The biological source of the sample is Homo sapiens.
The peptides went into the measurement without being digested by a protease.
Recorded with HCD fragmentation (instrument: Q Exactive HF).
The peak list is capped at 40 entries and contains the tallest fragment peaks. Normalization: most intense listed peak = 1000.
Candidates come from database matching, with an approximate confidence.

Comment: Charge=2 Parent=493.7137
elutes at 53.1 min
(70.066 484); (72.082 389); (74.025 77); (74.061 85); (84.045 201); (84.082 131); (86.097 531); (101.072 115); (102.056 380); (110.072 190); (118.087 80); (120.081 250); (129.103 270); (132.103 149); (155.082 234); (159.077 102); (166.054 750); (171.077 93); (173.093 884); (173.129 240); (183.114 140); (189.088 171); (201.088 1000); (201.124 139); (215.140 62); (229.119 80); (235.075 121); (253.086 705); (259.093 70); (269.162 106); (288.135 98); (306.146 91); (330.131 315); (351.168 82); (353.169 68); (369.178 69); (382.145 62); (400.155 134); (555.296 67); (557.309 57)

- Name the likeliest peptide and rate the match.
  AEEVGTFSM[Oxidation], probability 99%

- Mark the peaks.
  72.082 imm. V; 74.061 imm. T; 84.045 imm. E-H2O; 102.056 imm. E; 120.081 imm. F; 159.077 int GT; 166.054 y1+; 173.093 a2+; 189.088 y2-CH4SO+; 201.088 b2+; 201.124 int EV-CO; 229.119 int EV; 235.075 y2-H2O+; 253.086 y2+; 259.093 int EE; 288.135 int GTF-H2O; 306.146 int GTF; 330.131 b3+; 382.145 y3-H2O+; 400.155 y3+

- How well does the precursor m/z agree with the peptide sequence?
  Against the calculated m/z of 493.7104, the error is +6.7 ppm.

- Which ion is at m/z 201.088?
  The ion at m/z 201.088 is b2+, corresponding to the first 2 residues (AE), charge 1+.